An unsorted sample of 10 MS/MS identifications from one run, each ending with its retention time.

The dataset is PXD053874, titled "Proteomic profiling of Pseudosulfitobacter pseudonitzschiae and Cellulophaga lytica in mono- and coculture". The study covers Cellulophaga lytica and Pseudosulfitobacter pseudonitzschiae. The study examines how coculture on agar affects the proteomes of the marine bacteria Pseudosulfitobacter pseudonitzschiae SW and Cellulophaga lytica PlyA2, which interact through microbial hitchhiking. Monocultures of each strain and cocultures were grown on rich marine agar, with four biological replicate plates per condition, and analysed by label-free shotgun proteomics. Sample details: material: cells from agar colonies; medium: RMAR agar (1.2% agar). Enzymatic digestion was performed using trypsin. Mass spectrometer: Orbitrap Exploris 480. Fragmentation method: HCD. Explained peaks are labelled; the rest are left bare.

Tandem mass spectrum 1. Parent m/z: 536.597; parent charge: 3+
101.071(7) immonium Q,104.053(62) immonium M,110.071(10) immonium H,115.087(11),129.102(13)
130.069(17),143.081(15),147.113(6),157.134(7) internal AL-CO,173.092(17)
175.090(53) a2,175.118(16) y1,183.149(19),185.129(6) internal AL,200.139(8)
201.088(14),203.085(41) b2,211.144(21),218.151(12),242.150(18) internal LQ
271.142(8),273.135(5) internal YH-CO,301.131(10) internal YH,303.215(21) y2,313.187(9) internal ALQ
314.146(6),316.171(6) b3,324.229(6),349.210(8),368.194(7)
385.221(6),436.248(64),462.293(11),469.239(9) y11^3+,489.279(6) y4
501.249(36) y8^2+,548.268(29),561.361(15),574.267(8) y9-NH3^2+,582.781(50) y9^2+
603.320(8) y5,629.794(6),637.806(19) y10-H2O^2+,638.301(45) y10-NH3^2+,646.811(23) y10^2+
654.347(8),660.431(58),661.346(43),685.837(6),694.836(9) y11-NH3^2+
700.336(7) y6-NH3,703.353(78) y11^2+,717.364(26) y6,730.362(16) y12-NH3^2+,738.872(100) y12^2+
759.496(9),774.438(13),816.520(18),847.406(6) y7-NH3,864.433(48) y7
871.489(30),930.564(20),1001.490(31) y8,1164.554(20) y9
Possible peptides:
1. MALQYHFNNGEKR (confidence 0.99)
Probably mixed in: AANGVVVITTK (2+, m/z 536.82): b2 143.08, y1 147.11, b4 314.15, y3 349.21, y4 462.29, y5 561.36, y6 660.43, y7 759.50, y8 816.52, y9 930.56
Recorded at 18.7 min

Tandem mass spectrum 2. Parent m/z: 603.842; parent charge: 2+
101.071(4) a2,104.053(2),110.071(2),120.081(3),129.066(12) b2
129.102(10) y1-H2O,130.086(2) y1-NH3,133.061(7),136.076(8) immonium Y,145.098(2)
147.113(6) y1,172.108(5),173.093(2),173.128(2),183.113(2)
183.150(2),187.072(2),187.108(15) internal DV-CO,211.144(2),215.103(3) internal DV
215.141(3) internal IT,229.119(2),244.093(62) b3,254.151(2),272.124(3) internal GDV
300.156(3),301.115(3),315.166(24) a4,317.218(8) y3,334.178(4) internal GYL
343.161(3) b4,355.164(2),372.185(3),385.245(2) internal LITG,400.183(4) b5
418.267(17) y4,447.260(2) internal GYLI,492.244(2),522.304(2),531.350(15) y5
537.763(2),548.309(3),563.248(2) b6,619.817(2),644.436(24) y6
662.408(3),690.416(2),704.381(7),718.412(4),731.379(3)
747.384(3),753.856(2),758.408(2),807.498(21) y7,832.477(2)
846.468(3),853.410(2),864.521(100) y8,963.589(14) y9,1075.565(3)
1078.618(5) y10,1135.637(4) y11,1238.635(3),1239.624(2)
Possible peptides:
1. AGDVGYLITGIK (confidence 0.99)
Recorded at 32.8 min

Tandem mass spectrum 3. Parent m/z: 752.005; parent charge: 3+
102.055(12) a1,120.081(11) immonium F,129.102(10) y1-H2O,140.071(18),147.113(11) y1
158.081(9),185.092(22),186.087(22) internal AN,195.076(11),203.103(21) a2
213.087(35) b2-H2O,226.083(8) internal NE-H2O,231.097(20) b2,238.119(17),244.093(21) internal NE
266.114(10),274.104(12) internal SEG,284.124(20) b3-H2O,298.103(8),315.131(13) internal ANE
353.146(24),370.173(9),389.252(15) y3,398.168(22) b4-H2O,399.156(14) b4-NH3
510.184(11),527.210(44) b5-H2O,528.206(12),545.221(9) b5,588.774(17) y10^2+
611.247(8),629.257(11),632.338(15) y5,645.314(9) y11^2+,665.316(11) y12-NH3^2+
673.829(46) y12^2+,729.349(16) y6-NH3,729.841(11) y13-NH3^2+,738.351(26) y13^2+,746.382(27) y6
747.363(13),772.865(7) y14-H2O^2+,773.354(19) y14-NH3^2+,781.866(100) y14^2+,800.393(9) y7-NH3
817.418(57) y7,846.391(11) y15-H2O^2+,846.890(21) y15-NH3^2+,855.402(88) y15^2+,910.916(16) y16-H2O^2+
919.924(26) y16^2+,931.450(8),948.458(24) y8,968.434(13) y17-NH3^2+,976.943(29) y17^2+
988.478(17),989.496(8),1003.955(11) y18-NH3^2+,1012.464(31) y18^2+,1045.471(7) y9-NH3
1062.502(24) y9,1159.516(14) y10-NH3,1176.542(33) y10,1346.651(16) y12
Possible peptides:
1. ETANEFSEGLNNMANNENKK (confidence 0.99)
Recorded at 25.2 min

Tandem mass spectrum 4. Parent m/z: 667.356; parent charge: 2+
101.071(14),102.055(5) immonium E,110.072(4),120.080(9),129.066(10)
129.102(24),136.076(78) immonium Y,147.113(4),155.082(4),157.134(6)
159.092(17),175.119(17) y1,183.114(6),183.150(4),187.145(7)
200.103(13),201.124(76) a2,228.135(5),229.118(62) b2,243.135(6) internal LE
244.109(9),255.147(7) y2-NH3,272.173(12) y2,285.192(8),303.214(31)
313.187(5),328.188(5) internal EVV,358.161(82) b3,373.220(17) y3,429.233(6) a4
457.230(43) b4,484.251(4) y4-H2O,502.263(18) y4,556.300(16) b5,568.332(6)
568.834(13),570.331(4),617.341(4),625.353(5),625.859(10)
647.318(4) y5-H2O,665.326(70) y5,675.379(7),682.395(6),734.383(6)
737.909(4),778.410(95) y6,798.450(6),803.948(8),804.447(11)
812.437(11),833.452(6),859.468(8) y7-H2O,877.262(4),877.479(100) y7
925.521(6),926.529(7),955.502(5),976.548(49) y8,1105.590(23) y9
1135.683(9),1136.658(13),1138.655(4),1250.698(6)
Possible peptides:
1. DLEVVLYETPR (confidence 0.99)
Recorded at 34.2 min

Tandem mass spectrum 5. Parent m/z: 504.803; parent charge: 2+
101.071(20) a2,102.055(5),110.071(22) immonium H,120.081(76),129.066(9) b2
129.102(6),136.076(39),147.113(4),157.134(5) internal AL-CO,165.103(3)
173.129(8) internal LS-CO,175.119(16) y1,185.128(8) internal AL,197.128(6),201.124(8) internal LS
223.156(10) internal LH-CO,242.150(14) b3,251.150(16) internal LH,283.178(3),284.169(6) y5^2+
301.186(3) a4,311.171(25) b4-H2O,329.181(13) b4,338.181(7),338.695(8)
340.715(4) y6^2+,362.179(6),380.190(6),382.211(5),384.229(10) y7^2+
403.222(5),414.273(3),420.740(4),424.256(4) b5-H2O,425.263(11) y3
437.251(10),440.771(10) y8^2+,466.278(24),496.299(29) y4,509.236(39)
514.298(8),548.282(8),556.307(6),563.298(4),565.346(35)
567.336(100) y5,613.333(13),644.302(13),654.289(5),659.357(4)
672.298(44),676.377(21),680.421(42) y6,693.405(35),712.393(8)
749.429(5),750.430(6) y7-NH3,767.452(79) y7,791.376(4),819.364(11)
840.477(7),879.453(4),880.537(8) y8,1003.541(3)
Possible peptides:
1. GALSIAALHR (confidence 0.99)
Recorded at 23.7 min

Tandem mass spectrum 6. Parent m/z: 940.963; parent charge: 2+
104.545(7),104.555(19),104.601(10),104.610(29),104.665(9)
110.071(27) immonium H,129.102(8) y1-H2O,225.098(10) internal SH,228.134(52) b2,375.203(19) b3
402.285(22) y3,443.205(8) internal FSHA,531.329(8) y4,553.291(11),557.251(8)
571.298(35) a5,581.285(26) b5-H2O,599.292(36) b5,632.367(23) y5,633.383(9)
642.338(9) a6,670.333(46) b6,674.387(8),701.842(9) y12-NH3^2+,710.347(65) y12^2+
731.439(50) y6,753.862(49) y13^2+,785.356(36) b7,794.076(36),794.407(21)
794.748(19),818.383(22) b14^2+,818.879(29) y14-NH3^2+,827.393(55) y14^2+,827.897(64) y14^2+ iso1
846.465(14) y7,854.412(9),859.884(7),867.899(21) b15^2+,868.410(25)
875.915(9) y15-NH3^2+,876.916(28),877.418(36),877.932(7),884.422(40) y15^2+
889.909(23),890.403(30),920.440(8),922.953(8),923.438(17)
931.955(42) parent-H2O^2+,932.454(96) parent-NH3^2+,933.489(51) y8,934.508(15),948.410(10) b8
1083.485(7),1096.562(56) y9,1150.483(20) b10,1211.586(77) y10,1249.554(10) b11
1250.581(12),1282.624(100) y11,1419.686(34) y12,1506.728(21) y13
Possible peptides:
1. INFSHADYSDVTERVK (confidence 0.99)
Recorded at 23.2 min

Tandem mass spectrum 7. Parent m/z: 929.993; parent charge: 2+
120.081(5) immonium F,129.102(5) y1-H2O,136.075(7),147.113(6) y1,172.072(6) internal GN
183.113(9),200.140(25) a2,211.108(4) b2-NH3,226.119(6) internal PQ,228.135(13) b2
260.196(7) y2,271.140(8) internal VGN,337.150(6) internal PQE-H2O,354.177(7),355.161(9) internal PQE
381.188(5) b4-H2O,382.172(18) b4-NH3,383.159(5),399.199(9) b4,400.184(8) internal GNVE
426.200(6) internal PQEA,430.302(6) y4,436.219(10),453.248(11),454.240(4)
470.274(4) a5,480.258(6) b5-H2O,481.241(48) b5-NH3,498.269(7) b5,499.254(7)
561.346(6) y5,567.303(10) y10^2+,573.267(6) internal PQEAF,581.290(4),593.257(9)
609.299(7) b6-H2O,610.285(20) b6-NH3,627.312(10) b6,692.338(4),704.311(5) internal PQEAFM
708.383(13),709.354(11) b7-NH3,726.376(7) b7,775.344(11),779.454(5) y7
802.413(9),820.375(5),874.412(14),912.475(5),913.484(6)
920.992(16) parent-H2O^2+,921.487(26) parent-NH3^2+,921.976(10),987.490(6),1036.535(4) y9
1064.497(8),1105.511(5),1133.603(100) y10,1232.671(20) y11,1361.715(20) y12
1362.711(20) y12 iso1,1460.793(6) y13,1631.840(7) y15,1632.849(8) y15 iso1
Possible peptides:
1. QVGNVEVPQEAFMAVLK (confidence 0.99)
Recorded at 41.8 min

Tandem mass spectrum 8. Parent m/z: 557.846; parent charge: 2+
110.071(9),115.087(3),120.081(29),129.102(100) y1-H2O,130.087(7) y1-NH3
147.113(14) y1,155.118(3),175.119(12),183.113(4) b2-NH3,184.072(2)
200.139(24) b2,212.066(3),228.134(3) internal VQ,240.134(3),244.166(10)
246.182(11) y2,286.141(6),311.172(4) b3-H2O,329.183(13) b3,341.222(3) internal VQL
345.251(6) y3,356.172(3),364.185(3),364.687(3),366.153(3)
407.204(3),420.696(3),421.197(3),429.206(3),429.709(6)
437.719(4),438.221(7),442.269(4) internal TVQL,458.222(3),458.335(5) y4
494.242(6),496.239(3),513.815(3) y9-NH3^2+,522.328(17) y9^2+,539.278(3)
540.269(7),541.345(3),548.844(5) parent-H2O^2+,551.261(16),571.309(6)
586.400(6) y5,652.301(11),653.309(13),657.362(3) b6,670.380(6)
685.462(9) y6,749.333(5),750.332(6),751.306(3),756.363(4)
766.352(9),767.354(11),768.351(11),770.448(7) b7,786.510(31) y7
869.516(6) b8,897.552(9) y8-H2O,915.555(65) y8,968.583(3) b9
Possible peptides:
1. AKETVQLVVK (confidence 0.99)
Recorded at 16.6 min

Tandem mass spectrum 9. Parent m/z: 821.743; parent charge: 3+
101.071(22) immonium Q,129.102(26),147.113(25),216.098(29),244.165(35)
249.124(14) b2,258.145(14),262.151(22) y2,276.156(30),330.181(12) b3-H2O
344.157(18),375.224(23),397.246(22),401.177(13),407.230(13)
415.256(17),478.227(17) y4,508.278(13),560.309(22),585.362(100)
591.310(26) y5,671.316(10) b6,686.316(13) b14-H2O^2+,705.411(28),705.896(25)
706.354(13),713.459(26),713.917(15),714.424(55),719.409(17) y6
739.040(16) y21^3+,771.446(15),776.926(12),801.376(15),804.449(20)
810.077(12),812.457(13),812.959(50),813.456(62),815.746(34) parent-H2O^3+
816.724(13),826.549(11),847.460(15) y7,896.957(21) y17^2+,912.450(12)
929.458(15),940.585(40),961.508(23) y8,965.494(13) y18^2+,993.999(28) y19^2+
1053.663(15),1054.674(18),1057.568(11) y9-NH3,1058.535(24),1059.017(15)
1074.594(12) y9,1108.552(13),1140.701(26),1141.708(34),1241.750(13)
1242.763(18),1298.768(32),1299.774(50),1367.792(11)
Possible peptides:
1. FTVEGHTDSVGSATLNQKLSESR (confidence 0.99)
Probably mixed in: TNQGTSINLKPIVEK (2+, m/z 821.47): y1 147.11, b2 216.10, y2 276.16, b3 344.16, y3 375.22, b4 401.18, y5 585.36, y6 713.46, y8 940.59, y9 1053.66, y10 1140.70, y11 1241.75, y12 1298.77
Recorded at 22.8 min

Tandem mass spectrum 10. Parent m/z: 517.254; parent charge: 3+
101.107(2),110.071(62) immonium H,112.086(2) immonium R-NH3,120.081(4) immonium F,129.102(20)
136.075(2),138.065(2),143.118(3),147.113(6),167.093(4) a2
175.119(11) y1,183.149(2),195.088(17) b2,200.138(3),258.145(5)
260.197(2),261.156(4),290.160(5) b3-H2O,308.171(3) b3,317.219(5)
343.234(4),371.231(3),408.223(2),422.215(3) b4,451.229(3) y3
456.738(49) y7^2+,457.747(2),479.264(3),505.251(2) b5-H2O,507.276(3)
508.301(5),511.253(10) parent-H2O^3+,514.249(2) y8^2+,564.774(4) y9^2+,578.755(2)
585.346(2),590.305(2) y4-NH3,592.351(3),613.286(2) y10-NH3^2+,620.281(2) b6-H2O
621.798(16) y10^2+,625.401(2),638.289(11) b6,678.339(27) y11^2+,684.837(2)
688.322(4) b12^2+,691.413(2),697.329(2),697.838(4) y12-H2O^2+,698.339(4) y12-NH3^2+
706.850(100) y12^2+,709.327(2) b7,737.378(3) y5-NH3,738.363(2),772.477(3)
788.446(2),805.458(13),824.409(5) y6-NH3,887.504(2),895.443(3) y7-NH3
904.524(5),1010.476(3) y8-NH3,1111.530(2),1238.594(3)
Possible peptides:
1. HGLNTDASFRFER (confidence 0.99)
Probably mixed in: KVNVLAFNK (2+, m/z 516.82): y1 147.11, y2 261.16, y3 408.22, y4 479.26, b6 625.40, y6 691.41, b7 772.48, y7 805.46, y8 904.52
Recorded at 21.0 min